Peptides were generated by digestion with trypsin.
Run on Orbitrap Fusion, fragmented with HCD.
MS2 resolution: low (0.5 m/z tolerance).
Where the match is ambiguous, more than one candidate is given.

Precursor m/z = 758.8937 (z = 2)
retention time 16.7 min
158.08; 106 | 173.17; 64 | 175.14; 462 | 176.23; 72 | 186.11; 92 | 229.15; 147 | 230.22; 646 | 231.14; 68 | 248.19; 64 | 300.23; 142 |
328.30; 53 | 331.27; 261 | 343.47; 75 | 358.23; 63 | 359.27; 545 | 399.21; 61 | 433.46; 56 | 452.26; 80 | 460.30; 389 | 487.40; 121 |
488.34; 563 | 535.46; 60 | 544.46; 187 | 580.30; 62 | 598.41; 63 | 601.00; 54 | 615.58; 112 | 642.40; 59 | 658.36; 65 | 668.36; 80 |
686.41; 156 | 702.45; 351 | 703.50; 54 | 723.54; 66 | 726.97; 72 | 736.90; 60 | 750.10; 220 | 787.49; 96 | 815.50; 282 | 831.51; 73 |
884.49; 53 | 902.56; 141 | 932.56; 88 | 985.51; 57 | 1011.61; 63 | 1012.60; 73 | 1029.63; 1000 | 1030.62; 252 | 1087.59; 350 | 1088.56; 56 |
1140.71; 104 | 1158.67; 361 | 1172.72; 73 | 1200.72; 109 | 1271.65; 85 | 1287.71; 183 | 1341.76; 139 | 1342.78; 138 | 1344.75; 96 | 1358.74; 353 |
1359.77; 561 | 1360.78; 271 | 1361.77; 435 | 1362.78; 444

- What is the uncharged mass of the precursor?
  Take the m/z, subtract 1.00728, multiply what remains by 2, and you get 1515.773 Da.

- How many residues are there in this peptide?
  It contains 12 residues.

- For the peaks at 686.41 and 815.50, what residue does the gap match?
  The observed gap, 129.09, agrees with the residue mass of glutamate (E), 129.04.

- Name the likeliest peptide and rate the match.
  (+229.16)-EEPTESQGLAAR, very strong, 99%

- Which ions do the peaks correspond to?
  175.14 y(1)+ | 487.40 y(5)+ | 615.58 y(6)+ | 702.45 y(7)+ | 831.51 y(8)+ | 932.56 y(9)+ | 1029.63 y(10)+ | 1158.67 y(11)+ | 359.27 b(1)+ | 488.34 b(2)+ | 686.41 b(4)+ | 815.50 b(5)+ | 902.56 b(6)+ | 1087.59 b(8)+ | 1200.72 b(9)+ | 1271.65 b(10)+ | 1342.78 b(11)+ | 158.08 y(1)-NH3+ | 229.15 y(2)-NH3+ | 300.23 y(3)-NH3+ | 598.41 y(6)-NH3+ | 1011.61 y(10)-H2O+ | 1140.71 y(11)-H2O+ | 668.36 b(4)-H2O+ | 884.49 b(6)-H2O+ | 331.27 a(1)+ | 460.30 a(2)+ | 658.36 a(4)+ | 787.49 a(5)+ | 1172.72 a(9)+ | 750.10 precursor-H2O++ | 703.50 y(7)+ 13C | 1088.56 b(8)+ 13C

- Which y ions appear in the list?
  y1, y5, y6, y7, y8, y9, y10 and y11.

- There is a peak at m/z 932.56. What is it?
  The identity of the m/z 932.56 peak is y(9)+: the last 9 residues (TESQGLAAR), charge 1+.

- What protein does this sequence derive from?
  PHD and RING finger domain-containing protein 1 (PHRF1, Q9P1Y6), residues 920 to 931.

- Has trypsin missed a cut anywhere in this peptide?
  No.